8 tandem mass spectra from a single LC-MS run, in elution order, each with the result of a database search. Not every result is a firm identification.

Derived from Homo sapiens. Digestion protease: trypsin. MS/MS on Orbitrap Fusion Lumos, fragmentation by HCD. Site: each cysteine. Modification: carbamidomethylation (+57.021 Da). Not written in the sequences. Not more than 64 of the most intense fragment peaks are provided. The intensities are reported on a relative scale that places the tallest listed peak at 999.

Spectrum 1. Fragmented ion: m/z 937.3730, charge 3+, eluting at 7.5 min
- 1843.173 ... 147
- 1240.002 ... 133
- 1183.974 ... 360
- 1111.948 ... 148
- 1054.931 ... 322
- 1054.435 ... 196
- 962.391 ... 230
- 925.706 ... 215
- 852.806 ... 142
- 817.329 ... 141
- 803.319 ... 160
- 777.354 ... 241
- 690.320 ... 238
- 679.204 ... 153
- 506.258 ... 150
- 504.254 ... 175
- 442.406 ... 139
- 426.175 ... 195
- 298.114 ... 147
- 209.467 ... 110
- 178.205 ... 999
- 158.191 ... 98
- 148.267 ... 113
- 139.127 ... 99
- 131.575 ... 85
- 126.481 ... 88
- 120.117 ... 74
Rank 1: GSGGGQGSNGQGSSSHSSGGN[+0.9840]QCSGEGQGSR
Conf.: 0.55
Competing matches: GSGGGQGSN[+0.9840]GQGSSSHSSGGNQCSGEGQGSR (confidence 0.20); GSGGGQGSNGQGSSSHSSGGNQ[+0.9840]CSGEGQGSR (confidence 0.05)
Positional isomers that this scan does not fully resolve.
Assignments, taking the likeliest candidate:
- 1843.173 ... 147 ?
- 1240.002 ... 133 ?
- 1183.974 ... 360 y25++
- 1111.948 ... 148 y23++
- 1054.931 ... 322 y22++
- 1054.435 ... 196 ?
- 962.391 ... 230 y20++
- 925.706 ... 215 ?
- 852.806 ... 142 ?
- 817.329 ... 141 ?
- 803.319 ... 160 y16++
- 777.354 ... 241 y8
- 690.320 ... 238 y7
- 679.204 ... 153 ?
- 506.258 ... 150 ?
- 504.254 ... 175 y5
- 442.406 ... 139 ?
- 426.175 ... 195 b6-H2O
- 298.114 ... 147 b5-H2O
- 209.467 ... 110 ?
- 178.205 ... 999 ?
- 158.191 ... 98 ?
- 148.267 ... 113 ?
- 139.127 ... 99 ?
- 131.575 ... 85 ?
- 126.481 ... 88 ?
- 120.117 ... 74 ?

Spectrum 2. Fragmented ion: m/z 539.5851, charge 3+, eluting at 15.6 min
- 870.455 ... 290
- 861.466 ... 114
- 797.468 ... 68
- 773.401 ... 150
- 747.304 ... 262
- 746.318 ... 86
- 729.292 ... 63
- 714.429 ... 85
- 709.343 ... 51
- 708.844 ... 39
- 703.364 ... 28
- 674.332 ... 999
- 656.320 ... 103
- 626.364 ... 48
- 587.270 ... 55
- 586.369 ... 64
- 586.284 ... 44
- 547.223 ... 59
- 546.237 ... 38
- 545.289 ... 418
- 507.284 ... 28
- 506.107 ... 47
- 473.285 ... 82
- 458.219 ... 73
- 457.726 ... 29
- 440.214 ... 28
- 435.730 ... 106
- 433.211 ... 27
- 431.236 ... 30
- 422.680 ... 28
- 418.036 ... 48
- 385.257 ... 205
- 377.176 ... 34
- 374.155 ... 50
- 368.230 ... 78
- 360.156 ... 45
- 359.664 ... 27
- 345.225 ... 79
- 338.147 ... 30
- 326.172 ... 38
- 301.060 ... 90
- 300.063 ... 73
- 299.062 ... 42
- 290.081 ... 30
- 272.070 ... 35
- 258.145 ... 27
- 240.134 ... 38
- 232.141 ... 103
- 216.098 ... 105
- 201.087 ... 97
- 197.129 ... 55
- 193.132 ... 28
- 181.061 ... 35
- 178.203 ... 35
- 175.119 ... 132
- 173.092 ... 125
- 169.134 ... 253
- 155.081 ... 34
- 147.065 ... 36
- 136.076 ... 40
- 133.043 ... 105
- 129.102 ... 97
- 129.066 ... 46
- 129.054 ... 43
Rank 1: AEKQ[+0.9840]ECPVECPLR
Conf.: 0.98
Assignments:
- 870.455 ... 290 y7
- 861.466 ... 114 ?
- 797.468 ... 68 ?
- 773.401 ... 150 y6
- 747.304 ... 262 b6
- 746.318 ... 86 ?
- 729.292 ... 63 b6-H2O
- 714.429 ... 85 ?
- 709.343 ... 51 y11++ isotope
- 708.844 ... 39 y11++
- 703.364 ... 28 ?
- 674.332 ... 999 y5
- 656.320 ... 103 y5-H2O
- 626.364 ... 48 ?
- 587.270 ... 55 b5
- 586.369 ... 64 ?
- 586.284 ... 44 ?
- 547.223 ... 59 KQ[+0.9840]EC internal
- 546.237 ... 38 ?
- 545.289 ... 418 y4
- 507.284 ... 28 ?
- 506.107 ... 47 ?
- 473.285 ... 82 ?
- 458.219 ... 73 ?
- 457.726 ... 29 ?
- 440.214 ... 28 b4-H2O
- 435.730 ... 106 y7++
- 433.211 ... 27 ?
- 431.236 ... 30 ?
- 422.680 ... 28 b7++
- 418.036 ... 48 ?
- 385.257 ... 205 y3
- 377.176 ... 34 ?
- 374.155 ... 50 b6++
- 368.230 ... 78 y3-NH3
- 360.156 ... 45 ?
- 359.664 ... 27 ?
- 345.225 ... 79 ?
- 338.147 ... 30 ?
- 326.172 ... 38 PVE internal
- 301.060 ... 90 ?
- 300.063 ... 73 ?
- 299.062 ... 42 ?
- 290.081 ... 30 EC internal
- 272.070 ... 35 EC-H2O internal
- 258.145 ... 27 EK internal
- 240.134 ... 38 EK-H2O internal
- 232.141 ... 103 ?
- 216.098 ... 105 ?
- 201.087 ... 97 b2
- 197.129 ... 55 PV internal
- 193.132 ... 28 y3++
- 181.061 ... 35 ?
- 178.203 ... 35 ?
- 175.119 ... 132 y1
- 173.092 ... 125 a2
- 169.134 ... 253 PV-CO internal
- 155.081 ... 34 ?
- 147.065 ... 36 ?
- 136.076 ... 40 ?
- 133.043 ... 105 imm C(cam)
- 129.102 ... 97 ?
- 129.066 ... 46 ?
- 129.054 ... 43 ?

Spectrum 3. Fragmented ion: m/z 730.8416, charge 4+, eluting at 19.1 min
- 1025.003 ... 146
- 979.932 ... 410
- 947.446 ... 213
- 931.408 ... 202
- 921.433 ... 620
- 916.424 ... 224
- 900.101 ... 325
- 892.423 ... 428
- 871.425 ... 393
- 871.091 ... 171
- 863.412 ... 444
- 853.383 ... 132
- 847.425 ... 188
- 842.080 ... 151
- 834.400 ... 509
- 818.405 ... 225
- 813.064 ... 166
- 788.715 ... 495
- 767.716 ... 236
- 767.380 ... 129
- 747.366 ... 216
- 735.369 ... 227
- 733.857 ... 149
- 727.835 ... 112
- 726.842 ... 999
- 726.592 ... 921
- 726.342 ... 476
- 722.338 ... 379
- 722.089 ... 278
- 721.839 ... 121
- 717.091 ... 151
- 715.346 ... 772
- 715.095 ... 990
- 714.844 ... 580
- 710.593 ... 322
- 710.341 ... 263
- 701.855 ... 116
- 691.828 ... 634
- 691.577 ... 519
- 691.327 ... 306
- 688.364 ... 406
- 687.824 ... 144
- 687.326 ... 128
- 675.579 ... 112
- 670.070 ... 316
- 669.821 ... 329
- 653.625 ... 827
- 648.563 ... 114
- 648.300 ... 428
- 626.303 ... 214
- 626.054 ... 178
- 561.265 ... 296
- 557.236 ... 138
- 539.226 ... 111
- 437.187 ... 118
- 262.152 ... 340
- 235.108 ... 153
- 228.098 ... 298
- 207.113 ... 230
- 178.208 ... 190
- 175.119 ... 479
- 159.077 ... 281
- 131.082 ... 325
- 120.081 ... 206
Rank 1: GTSSSHCRPQENISSRWM[+31.9898]VPTSVER
Conf.: 0.25
Competing matches: GTSSSHCRPQENISSRW[+31.9898]MVPTSVER (confidence 0.15)
Positional isomers that this scan does not fully resolve.
Assignments, taking the likeliest candidate:
- 1025.003 ... 146 ?
- 979.932 ... 410 ?
- 947.446 ... 213 ?
- 931.408 ... 202 ?
- 921.433 ... 620 y23+++
- 916.424 ... 224 ?
- 900.101 ... 325 ?
- 892.423 ... 428 y22+++
- 871.425 ... 393 ?
- 871.091 ... 171 ?
- 863.412 ... 444 y21+++
- 853.383 ... 132 ?
- 847.425 ... 188 y14++
- 842.080 ... 151 ?
- 834.400 ... 509 y20+++
- 818.405 ... 225 ?
- 813.064 ... 166 ?
- 788.715 ... 495 y19+++
- 767.716 ... 236 ?
- 767.380 ... 129 ?
- 747.366 ... 216 ?
- 735.369 ... 227 y18+++
- 733.857 ... 149 y12++
- 727.835 ... 112 b13++
- 726.842 ... 999 prec-NH3++++ isotope
- 726.592 ... 921 prec-NH3++++
- 726.342 ... 476 prec-H2O++++
- 722.338 ... 379 ?
- 722.089 ... 278 ?
- 721.839 ... 121 ?
- 717.091 ... 151 ?
- 715.346 ... 772 ?
- 715.095 ... 990 ?
- 714.844 ... 580 ?
- 710.593 ... 322 ?
- 710.341 ... 263 ?
- 701.855 ... 116 ?
- 691.828 ... 634 y23++++ 2nd isotope
- 691.577 ... 519 y23++++ isotope
- 691.327 ... 306 y23++++
- 688.364 ... 406 y6
- 687.824 ... 144 ?
- 687.326 ... 128 ?
- 675.579 ... 112 ?
- 670.070 ... 316 ?
- 669.821 ... 329 ?
- 653.625 ... 827 ?
- 648.563 ... 114 ?
- 648.300 ... 428 ?
- 626.303 ... 214 ?
- 626.054 ... 178 ?
- 561.265 ... 296 ?
- 557.236 ... 138 b6
- 539.226 ... 111 b6-H2O
- 437.187 ... 118 b8++
- 262.152 ... 340 ?
- 235.108 ... 153 ?
- 228.098 ... 298 b3-H2O
- 207.113 ... 230 ?
- 178.208 ... 190 ?
- 175.119 ... 479 y1
- 159.077 ... 281 b2
- 131.082 ... 325 a2
- 120.081 ... 206 ?

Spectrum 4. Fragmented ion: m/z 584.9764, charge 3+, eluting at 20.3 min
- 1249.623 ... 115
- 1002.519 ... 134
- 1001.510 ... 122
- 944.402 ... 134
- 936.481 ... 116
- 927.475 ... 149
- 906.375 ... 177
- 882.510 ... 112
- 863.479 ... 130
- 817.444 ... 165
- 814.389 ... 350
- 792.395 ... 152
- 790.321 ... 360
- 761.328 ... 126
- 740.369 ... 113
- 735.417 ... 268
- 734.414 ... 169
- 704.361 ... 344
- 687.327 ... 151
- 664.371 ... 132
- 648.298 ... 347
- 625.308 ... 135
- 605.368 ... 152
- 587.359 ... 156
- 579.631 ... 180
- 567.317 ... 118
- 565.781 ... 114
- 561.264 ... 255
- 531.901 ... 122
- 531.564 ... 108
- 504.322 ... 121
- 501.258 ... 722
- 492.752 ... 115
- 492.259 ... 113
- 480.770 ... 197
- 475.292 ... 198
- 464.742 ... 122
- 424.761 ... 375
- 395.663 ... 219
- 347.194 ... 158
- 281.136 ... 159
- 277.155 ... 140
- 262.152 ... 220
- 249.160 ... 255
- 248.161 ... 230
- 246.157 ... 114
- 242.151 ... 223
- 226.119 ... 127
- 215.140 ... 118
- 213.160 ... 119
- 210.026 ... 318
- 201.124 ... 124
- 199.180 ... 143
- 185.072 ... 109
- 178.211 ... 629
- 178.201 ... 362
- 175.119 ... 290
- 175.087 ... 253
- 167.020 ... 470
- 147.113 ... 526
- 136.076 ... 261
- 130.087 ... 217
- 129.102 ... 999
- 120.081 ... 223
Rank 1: KYLVTEW[+15.9949]LNDKAEK
Conf.: 0.90
Assignments:
- 1249.623 ... 115 y10
- 1002.519 ... 134 y8-H2O isotope
- 1001.510 ... 122 y8-H2O
- 944.402 ... 134 ?
- 936.481 ... 116 b7
- 927.475 ... 149 ?
- 906.375 ... 177 ?
- 882.510 ... 112 ?
- 863.479 ... 130 ?
- 817.444 ... 165 y7
- 814.389 ... 350 ?
- 792.395 ... 152 ?
- 790.321 ... 360 ?
- 761.328 ... 126 ?
- 740.369 ... 113 ?
- 735.417 ... 268 ?
- 734.414 ... 169 b6
- 704.361 ... 344 y6
- 687.327 ... 151 y6-NH3
- 664.371 ... 132 ?
- 648.298 ... 347 ?
- 625.308 ... 135 y10++
- 605.368 ... 152 b5
- 587.359 ... 156 b5-H2O
- 579.631 ... 180 ?
- 567.317 ... 118 ?
- 565.781 ... 114 y9-H2O++
- 561.264 ... 255 ?
- 531.901 ... 122 ?
- 531.564 ... 108 ?
- 504.322 ... 121 b4
- 501.258 ... 722 y8-H2O++
- 492.752 ... 115 ?
- 492.259 ... 113 ?
- 480.770 ... 197 ?
- 475.292 ... 198 y4
- 464.742 ... 122 ?
- 424.761 ... 375 ?
- 395.663 ... 219 ?
- 347.194 ... 158 y3
- 281.136 ... 159 ?
- 277.155 ... 140 ?
- 262.152 ... 220 ?
- 249.160 ... 255 ?
- 248.161 ... 230 ?
- 246.157 ... 114 ?
- 242.151 ... 223 ?
- 226.119 ... 127 ?
- 215.140 ... 118 ?
- 213.160 ... 119 ?
- 210.026 ... 318 ?
- 201.124 ... 124 ?
- 199.180 ... 143 ?
- 185.072 ... 109 ?
- 178.211 ... 629 ?
- 178.201 ... 362 ?
- 175.119 ... 290 ?
- 175.087 ... 253 ?
- 167.020 ... 470 ?
- 147.113 ... 526 y1
- 136.076 ... 261 imm Y
- 130.087 ... 217 y1-NH3
- 129.102 ... 999 y1-H2O
- 120.081 ... 223 ?

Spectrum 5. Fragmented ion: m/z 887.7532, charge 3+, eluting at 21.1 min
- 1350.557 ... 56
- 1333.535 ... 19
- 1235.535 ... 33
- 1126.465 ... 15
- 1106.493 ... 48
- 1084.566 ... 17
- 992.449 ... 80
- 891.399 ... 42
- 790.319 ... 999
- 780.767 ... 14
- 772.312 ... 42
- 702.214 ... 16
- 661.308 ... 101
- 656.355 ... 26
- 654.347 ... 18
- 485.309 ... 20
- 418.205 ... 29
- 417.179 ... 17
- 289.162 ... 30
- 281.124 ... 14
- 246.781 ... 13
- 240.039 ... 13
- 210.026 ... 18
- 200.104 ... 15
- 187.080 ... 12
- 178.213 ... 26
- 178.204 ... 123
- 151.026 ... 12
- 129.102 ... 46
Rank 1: KIKN[+0.9840]SPSEAQNLDENTTEGWENR
Conf.: 0.80
Assignments:
- 1350.557 ... 56 y11
- 1333.535 ... 19 y11-NH3
- 1235.535 ... 33 y10
- 1126.465 ... 15 ?
- 1106.493 ... 48 y9
- 1084.566 ... 17 b10
- 992.449 ... 80 y8
- 891.399 ... 42 y7
- 790.319 ... 999 ?
- 780.767 ... 14 ?
- 772.312 ... 42 ?
- 702.214 ... 16 ?
- 661.308 ... 101 y5
- 656.355 ... 26 b12++
- 654.347 ... 18 ?
- 485.309 ... 20 b4
- 418.205 ... 29 y3
- 417.179 ... 17 ?
- 289.162 ... 30 y2
- 281.124 ... 14 ?
- 246.781 ... 13 ?
- 240.039 ... 13 ?
- 210.026 ... 18 ?
- 200.104 ... 15 ?
- 187.080 ... 12 ?
- 178.213 ... 26 ?
- 178.204 ... 123 ?
- 151.026 ... 12 ?
- 129.102 ... 46 ?

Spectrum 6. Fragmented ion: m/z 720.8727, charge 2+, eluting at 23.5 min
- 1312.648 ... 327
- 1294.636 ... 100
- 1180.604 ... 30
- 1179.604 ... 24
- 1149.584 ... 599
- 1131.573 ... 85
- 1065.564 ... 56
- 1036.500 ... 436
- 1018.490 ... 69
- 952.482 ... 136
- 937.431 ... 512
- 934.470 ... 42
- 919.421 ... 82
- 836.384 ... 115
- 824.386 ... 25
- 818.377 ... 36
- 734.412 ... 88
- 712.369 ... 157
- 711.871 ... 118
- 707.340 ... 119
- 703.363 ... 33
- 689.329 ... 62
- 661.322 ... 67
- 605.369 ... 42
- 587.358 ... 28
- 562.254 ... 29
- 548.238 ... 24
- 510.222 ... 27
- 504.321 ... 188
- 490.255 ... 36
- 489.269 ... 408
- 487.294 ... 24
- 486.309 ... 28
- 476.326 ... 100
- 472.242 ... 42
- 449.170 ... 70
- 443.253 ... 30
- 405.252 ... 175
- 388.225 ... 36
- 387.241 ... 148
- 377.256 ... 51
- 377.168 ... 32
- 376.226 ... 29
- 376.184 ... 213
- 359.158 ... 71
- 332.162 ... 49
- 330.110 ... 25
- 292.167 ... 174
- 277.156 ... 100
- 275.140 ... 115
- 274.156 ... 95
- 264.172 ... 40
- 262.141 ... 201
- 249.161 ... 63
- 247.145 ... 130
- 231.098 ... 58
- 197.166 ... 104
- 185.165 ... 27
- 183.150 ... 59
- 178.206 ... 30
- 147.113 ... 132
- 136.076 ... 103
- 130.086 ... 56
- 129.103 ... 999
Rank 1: KYLVTEW[+31.9898]LNDK
Conf.: 0.90
Assignments:
- 1312.648 ... 327 y10
- 1294.636 ... 100 b10
- 1180.604 ... 30 b9 isotope
- 1179.604 ... 24 b9
- 1149.584 ... 599 y9
- 1131.573 ... 85 y9-H2O
- 1065.564 ... 56 b8
- 1036.500 ... 436 y8
- 1018.490 ... 69 y8-H2O
- 952.482 ... 136 b7
- 937.431 ... 512 y7
- 934.470 ... 42 b7-H2O
- 919.421 ... 82 y7-H2O
- 836.384 ... 115 y6
- 824.386 ... 25 ?
- 818.377 ... 36 y6-H2O
- 734.412 ... 88 b6
- 712.369 ... 157 prec-NH3++
- 711.871 ... 118 prec-H2O++
- 707.340 ... 119 y5
- 703.363 ... 33 ?
- 689.329 ... 62 y5-H2O
- 661.322 ... 67 ?
- 605.369 ... 42 b5
- 587.358 ... 28 b5-H2O
- 562.254 ... 29 TEW[+31.9898]L internal
- 548.238 ... 24 VTEW[+31.9898] internal
- 510.222 ... 27 ?
- 504.321 ... 188 b4
- 490.255 ... 36 ?
- 489.269 ... 408 y4
- 487.294 ... 24 b4-NH3
- 486.309 ... 28 b4-H2O
- 476.326 ... 100 a4
- 472.242 ... 42 y4-NH3
- 449.170 ... 70 TEW[+31.9898] internal
- 443.253 ... 30 LVTE internal
- 405.252 ... 175 b3
- 388.225 ... 36 b3-NH3
- 387.241 ... 148 b3-H2O
- 377.256 ... 51 a3
- 377.168 ... 32 ?
- 376.226 ... 29 YLV internal
- 376.184 ... 213 y3
- 359.158 ... 71 y3-NH3
- 332.162 ... 49 W[+31.9898]L internal
- 330.110 ... 25 ?
- 292.167 ... 174 b2
- 277.156 ... 100 YL internal
- 275.140 ... 115 b2-NH3
- 274.156 ... 95 b2-H2O
- 264.172 ... 40 a2
- 262.141 ... 201 y2
- 249.161 ... 63 YL-CO internal
- 247.145 ... 130 ?
- 231.098 ... 58 TE internal
- 197.166 ... 104 ?
- 185.165 ... 27 ?
- 183.150 ... 59 ?
- 178.206 ... 30 ?
- 147.113 ... 132 y1
- 136.076 ... 103 imm Y
- 130.086 ... 56 y1-NH3
- 129.103 ... 999 y1-H2O

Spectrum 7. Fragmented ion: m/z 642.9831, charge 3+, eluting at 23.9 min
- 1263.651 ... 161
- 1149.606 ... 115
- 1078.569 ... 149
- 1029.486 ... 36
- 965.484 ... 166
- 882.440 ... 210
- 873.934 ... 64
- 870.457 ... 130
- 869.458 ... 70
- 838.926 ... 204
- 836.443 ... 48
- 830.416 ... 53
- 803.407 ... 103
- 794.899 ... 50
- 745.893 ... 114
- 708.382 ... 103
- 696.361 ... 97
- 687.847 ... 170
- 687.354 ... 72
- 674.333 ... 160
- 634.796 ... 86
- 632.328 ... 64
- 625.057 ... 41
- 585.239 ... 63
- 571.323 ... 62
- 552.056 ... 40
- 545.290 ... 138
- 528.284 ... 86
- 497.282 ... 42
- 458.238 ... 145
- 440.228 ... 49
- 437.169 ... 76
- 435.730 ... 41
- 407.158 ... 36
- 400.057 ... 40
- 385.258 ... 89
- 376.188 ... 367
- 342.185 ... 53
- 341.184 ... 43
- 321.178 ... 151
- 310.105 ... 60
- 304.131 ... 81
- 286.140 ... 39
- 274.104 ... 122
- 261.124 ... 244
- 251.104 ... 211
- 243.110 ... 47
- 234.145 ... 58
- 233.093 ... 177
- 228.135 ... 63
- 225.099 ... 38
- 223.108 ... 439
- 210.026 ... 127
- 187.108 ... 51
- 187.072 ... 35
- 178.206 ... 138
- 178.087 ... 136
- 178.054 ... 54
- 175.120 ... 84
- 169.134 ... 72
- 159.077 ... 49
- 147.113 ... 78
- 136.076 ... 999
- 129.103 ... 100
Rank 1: YSADVQNALEQHLHSSK
Conf.: 0.99
Assignments:
- 1263.651 ... 161 y11
- 1149.606 ... 115 y10
- 1078.569 ... 149 y9
- 1029.486 ... 36 ?
- 965.484 ... 166 y8
- 882.440 ... 210 y16++
- 873.934 ... 64 y16-NH3++
- 870.457 ... 130 ?
- 869.458 ... 70 ?
- 838.926 ... 204 y15++
- 836.443 ... 48 y7
- 830.416 ... 53 y15-NH3++
- 803.407 ... 103 y14++
- 794.899 ... 50 y14-NH3++
- 745.893 ... 114 y13++
- 708.382 ... 103 y6
- 696.361 ... 97 y12++
- 687.847 ... 170 y12-NH3++
- 687.354 ... 72 y12-H2O++
- 674.333 ... 160 ?
- 634.796 ... 86 ?
- 632.328 ... 64 y11++
- 625.057 ... 41 ?
- 585.239 ... 63 ?
- 571.323 ... 62 y5
- 552.056 ... 40 ?
- 545.290 ... 138 ?
- 528.284 ... 86 ?
- 497.282 ... 42 ?
- 458.238 ... 145 y4
- 440.228 ... 49 y4-H2O
- 437.169 ... 76 b4
- 435.730 ... 41 ?
- 407.158 ... 36 ?
- 400.057 ... 40 ?
- 385.258 ... 89 ?
- 376.188 ... 367 ?
- 342.185 ... 53 ?
- 341.184 ... 43 ?
- 321.178 ... 151 y3
- 310.105 ... 60 ?
- 304.131 ... 81 b3-H2O
- 286.140 ... 39 ADV internal
- 274.104 ... 122 SAD internal
- 261.124 ... 244 ?
- 251.104 ... 211 b2
- 243.110 ... 47 QN internal
- 234.145 ... 58 y2
- 233.093 ... 177 b2-H2O
- 228.135 ... 63 VQ internal
- 225.099 ... 38 HS internal
- 223.108 ... 439 a2
- 210.026 ... 127 ?
- 187.108 ... 51 ?
- 187.072 ... 35 AD internal
- 178.206 ... 138 ?
- 178.087 ... 136 ?
- 178.054 ... 54 ?
- 175.120 ... 84 ?
- 169.134 ... 72 ?
- 159.077 ... 49 SA internal
- 147.113 ... 78 y1
- 136.076 ... 999 imm Y
- 129.103 ... 100 y1-H2O

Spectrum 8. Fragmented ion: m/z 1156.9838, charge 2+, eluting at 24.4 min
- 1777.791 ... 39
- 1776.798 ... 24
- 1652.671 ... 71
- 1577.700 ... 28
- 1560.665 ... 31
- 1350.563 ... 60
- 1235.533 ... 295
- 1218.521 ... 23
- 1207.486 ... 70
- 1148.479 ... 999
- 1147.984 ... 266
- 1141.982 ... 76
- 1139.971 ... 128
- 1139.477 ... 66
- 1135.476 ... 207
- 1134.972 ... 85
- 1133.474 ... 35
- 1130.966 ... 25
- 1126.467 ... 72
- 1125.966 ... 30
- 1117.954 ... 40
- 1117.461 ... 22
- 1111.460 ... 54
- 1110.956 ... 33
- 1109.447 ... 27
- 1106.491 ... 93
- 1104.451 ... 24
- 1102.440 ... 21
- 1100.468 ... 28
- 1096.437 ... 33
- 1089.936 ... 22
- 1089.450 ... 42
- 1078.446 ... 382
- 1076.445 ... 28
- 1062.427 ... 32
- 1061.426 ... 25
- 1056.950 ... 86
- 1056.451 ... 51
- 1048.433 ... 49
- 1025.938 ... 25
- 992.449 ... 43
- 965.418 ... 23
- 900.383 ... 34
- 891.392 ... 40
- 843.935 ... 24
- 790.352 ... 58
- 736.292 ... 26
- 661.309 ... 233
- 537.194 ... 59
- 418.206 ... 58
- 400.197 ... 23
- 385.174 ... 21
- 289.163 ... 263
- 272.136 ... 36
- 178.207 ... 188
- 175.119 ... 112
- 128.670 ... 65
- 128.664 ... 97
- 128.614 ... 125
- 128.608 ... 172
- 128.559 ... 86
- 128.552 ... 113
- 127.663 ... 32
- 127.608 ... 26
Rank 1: NSPSEAQNLDENTTEGWENR and a sodium ion in place of a proton (+21.982 Da), position not fixed by the fragments
Conf.: 0.90
Assignments:
- 1777.791 ... 39 y15 isotope
- 1776.798 ... 24 y15
- 1652.671 ... 71 b15
- 1577.700 ... 28 y13
- 1560.665 ... 31 y13-NH3
- 1350.563 ... 60 y11
- 1235.533 ... 295 y10
- 1218.521 ... 23 ?
- 1207.486 ... 70 b11
- 1148.479 ... 999 prec-NH3++
- 1147.984 ... 266 prec-H2O++
- 1141.982 ... 76 ?
- 1139.971 ... 128 ?
- 1139.477 ... 66 ?
- 1135.476 ... 207 ?
- 1134.972 ... 85 ?
- 1133.474 ... 35 ?
- 1130.966 ... 25 ?
- 1126.467 ... 72 ?
- 1125.966 ... 30 ?
- 1117.954 ... 40 ?
- 1117.461 ... 22 ?
- 1111.460 ... 54 ?
- 1110.956 ... 33 ?
- 1109.447 ... 27 ?
- 1106.491 ... 93 y9
- 1104.451 ... 24 ?
- 1102.440 ... 21 ?
- 1100.468 ... 28 ?
- 1096.437 ... 33 ?
- 1089.936 ... 22 ?
- 1089.450 ... 42 ?
- 1078.446 ... 382 b10
- 1076.445 ... 28 ?
- 1062.427 ... 32 b10-NH3 isotope
- 1061.426 ... 25 b10-NH3
- 1056.950 ... 86 y18++ isotope
- 1056.451 ... 51 y18++
- 1048.433 ... 49 ?
- 1025.938 ... 25 ?
- 992.449 ... 43 y8
- 965.418 ... 23 ?
- 900.383 ... 34 ?
- 891.392 ... 40 y7
- 843.935 ... 24 ?
- 790.352 ... 58 y6
- 736.292 ... 26 b7
- 661.309 ... 233 y5
- 537.194 ... 59 b5
- 418.206 ... 58 y3
- 400.197 ... 23 y3-H2O
- 385.174 ... 21 ?
- 289.163 ... 263 y2
- 272.136 ... 36 y2-NH3
- 178.207 ... 188 ?
- 175.119 ... 112 y1
- 128.670 ... 65 ?
- 128.664 ... 97 ?
- 128.614 ... 125 ?
- 128.608 ... 172 ?
- 128.559 ... 86 ?
- 128.552 ... 113 ?
- 127.663 ... 32 ?
- 127.608 ... 26 ?